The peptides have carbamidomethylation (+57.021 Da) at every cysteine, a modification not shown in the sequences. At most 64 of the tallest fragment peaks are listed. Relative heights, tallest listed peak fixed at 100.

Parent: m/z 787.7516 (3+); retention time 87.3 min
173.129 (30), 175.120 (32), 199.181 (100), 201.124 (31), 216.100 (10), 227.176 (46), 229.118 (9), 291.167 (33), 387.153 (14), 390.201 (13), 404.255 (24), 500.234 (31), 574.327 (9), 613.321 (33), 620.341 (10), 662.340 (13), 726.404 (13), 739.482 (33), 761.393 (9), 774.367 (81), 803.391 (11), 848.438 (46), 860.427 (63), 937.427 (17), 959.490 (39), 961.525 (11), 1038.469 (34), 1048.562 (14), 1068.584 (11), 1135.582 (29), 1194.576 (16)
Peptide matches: {"IIAEDAILATNTSSLSVEEIGSK": 0.99}
Chemical formula: C101H173N25O39 | Precursor error: +0.3 ppm | Matched intensity: 58% | Cleavages seen: 11 of 22
Fragment ions:
173.129: internal-SL-CO
199.181: a2
201.124: internal-SL
216.100: internal-TN
227.176: b2
229.118: internal-VE
291.167: y3
387.153: internal-AEDA
404.255: y4
613.321: b6
662.340: y6
726.404: b7
761.393: y7
848.438: y8
959.490: y19-NH3²⁺
961.525: y9
1048.562: y10
1135.582: y11

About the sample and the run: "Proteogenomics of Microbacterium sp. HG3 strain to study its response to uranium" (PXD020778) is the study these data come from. The specimen is from Microbacterium sp. Proteolytic enzyme: trypsin. Run on Q Exactive HF.